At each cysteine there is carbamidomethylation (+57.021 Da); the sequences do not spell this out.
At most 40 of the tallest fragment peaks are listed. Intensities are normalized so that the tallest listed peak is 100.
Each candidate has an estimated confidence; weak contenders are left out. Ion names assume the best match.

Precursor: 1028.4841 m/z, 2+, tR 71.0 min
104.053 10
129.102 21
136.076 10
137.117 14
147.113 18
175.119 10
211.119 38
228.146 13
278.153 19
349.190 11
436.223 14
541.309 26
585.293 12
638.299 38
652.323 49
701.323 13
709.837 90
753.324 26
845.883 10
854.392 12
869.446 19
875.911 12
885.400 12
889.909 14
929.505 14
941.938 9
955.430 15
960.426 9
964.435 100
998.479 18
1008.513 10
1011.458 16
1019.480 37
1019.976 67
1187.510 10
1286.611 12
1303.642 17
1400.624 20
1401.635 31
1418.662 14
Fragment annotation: 147.113 y1+, 278.153 y2+, 349.190 y3+, 436.223 y4+, 638.299 y6+, 753.324 y7+, 1187.510 y10+, 228.146 b2+, 541.309 b5+, 869.446 b8+, 1303.642 b11+, 652.323 b11++, 1418.662 b12+, 709.837 b12++, 854.392 b15++, 889.909 b16++, 955.430 b17++, 129.102 y1-H2O+, 211.119 b2-NH3+, 1008.513 b9-NH3+, 1286.611 b11-NH3+, 1401.635 b12-NH3+, 701.323 b12-NH3++, 845.883 b15-NH3++, 1019.480 precursor-H2O++, 1019.976 precursor-NH3++, 104.053 imm M, 136.076 imm Y
Candidate: ARLAEQAERYDDMASAMK
Conf.: highly likely
Formula: C84H138N26O30S2
Monoisotopic mass: 2054.9514 Da
Share of listed intensity explained: 73%
From protein: 14-3-3 protein eta (YWHAH, Q04917)
Position in protein: 11-28
Protein's organism: Homo sapiens
Neutral mass: 2054.954 Da
Order taken from the database: A1-R2, L3-E5, Q6-E8, R9-D11, M13-A14

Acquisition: This sample is of Homo sapiens origin. Conditions of this sample: material: breast tumour tissue (FFPE) spiked with super-SILAC mix. Cleaved with trypsin. Spectra were acquired by HCD fragmentation.